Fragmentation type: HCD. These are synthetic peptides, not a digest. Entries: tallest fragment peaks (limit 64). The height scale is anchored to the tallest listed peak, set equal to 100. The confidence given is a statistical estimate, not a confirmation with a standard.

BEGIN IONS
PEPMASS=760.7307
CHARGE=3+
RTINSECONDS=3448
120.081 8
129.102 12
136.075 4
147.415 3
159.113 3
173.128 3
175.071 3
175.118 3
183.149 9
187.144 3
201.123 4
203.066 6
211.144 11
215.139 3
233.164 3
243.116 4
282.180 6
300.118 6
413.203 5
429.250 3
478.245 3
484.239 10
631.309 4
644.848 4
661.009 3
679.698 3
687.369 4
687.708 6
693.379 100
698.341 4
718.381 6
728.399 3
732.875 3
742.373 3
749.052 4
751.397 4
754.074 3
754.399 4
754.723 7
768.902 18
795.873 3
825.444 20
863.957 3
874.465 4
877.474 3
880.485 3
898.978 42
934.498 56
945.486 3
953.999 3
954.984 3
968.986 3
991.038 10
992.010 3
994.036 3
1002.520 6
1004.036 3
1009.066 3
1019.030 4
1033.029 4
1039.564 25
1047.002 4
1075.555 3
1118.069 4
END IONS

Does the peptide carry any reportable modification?
Modifications to report: none.

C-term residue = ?
That is arginine (R).

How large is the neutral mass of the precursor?
(m/z − 1.00728) × 3 = 2279.170 Da.

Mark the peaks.
175.118 -> y1 +R, 874.465 -> y7, 1002.520 -> y9 +GA, 644.848 -> y12^2 +SAK, 718.381 -> y13^2 +F, 768.902 -> y14^2 +T, 825.444 -> y15^2 +I, 898.978 -> y16^2 +F, 934.498 -> y17^2 +A, 991.038 -> y18^2 +L, 1039.564 -> y19^2 +P, 693.379 -> y19^3, 203.066 -> b2 +SD, 300.118 -> b3 +P, 413.203 -> b4 +L, 484.239 -> b5 +A, 631.309 -> b6 +F, 175.071 -> a2, 754.723 -> precursor-H2O^3, 183.149 -> internal PL-CO, 187.144 -> internal IT-CO, 211.144 -> internal PL, 215.139 -> internal IT, 282.180 -> internal PLA, 429.250 -> internal PLAF, 120.081 -> imm(F)

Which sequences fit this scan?
SDPLAFITFSAKGATLNLEER (99%)